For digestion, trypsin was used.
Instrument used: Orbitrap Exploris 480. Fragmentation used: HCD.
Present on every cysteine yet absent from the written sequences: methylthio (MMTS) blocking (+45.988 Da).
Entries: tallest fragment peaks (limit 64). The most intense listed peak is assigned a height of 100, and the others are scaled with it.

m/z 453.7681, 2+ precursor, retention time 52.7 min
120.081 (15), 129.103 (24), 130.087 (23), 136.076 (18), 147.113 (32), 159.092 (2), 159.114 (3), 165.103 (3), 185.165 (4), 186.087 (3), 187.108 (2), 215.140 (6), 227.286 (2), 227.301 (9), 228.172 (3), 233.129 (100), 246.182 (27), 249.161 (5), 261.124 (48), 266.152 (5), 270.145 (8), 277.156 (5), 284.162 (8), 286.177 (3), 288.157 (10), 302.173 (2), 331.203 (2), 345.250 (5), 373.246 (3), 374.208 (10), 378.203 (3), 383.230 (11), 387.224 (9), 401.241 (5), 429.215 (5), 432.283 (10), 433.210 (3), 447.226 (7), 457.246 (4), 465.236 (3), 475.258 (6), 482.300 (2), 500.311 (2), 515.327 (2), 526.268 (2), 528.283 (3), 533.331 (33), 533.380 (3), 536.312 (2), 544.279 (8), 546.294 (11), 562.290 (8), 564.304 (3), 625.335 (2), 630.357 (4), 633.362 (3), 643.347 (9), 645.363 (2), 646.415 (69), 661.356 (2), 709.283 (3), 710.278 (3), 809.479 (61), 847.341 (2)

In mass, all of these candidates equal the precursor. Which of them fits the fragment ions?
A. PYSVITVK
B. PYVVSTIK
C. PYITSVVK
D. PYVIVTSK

Option: C; peptide: PYITSVVK.

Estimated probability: 99%
Peak assignments:
y1-H2O: 129.103
y1-NH3: 130.087
imm Y: 136.076
y1: 147.113
internal-SV-CO: 159.114
internal-SV: 187.108
internal-IT: 215.140
y2-H2O: 228.172
a2: 233.129
y2: 246.182
internal-YI-CO: 249.161
b2: 261.124
internal-TSV-H2O: 270.145
internal-YI: 277.156
internal-ITS-H2O: 284.162
internal-SVV: 286.177
internal-TSV: 288.157
internal-ITS: 302.173
y3: 345.250
b3: 374.208
internal-YIT: 378.203
internal-TSVV: 387.224
internal-ITSV: 401.241
y4: 432.283
b4-H2O: 457.246
internal-YITS: 465.236
b4: 475.258
y5: 533.331
b5-H2O: 544.279
b5: 562.290
a6: 633.362
b6-H2O: 643.347
y6: 646.415
b6: 661.356
y7: 809.479